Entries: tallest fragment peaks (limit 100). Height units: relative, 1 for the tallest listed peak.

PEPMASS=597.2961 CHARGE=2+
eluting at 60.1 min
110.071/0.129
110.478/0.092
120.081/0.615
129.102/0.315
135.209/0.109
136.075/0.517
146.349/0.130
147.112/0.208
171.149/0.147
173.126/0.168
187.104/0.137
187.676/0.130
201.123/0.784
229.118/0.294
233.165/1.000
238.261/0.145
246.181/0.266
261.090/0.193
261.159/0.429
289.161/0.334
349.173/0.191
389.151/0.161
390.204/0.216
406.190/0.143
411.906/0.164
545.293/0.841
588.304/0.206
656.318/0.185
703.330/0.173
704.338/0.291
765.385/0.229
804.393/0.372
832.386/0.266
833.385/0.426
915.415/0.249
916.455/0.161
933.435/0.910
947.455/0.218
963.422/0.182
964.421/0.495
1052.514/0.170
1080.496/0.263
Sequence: LFEMQPVSDK, 0.99
Formula: C53H84N12O17S; Monoisotopic mass: 1192.5798 Da; Mass error: -1.8 ppm; Intensity explained: 49%; Bonds covered: 6 of 9; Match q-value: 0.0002; Observed mass: 1192.578 Da; Stretches of unproven order: M4-Q5, P6-V7, S8-D9
Matched peaks: y(1) = 147.11, y(3) = 349.17, y(5) = 545.29, y(7) = 804.39, y(8) = 933.44, y(9) = 1080.50, b(2) = 261.16, b(3) = 390.20, y(1)-H2O = 129.10, y(6)-NH3 = 656.32, b(8)-NH3 = 915.42, a(2) = 233.17, internal-EM = 261.09, internal-EMQ = 389.15, imm F = 120.08

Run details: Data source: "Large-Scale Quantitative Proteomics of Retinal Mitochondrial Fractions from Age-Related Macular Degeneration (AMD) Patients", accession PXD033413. The sample analysed here came from Homo sapiens. The sample: material: retinal pigment epithelium, organelle-enriched fraction; clinical group: early AMD (Minnesota Grading System stage 2). The proteins were cleaved with trypsin. Measurements were performed with Orbitrap Fusion Lumos as the instrument.